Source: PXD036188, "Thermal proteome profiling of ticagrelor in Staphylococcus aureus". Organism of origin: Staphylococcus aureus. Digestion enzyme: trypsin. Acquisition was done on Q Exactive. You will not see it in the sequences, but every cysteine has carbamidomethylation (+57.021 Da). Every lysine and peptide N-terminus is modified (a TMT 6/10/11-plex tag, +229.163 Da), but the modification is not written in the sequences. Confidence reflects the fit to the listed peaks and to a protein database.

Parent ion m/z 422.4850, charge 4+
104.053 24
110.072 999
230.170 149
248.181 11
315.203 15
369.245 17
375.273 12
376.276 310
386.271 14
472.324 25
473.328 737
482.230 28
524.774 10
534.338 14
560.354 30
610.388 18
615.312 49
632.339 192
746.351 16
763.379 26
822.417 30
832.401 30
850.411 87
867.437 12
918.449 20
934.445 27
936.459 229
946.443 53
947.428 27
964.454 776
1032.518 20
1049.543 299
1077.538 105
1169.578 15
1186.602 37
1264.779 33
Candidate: RMDMSNLHPK
Probability: 99%
Chemical formula: C66[13C]8H125N19[15N]2O19S2 | Monoisotopic mass: 1685.9111 Da | Precursor mass error: -0.1 ppm | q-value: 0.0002
Assignments: 104.053 is imm(M), 110.072 is imm(H), 230.170 is cleaved tag, 376.276 is y1, 386.271 is b1, 473.328 is y2, 610.388 is y3, 615.312 is b3-NH3, 632.339 is b3, 746.351 is b4-NH3, 763.379 is b4, 822.417 is a5, 832.401 is b5-H2O, 850.411 is b5, 936.459 is a6, 946.443 is b6-H2O, 947.428 is b6-NH3, 964.454 is b6, 1049.543 is a7, 1077.538 is b7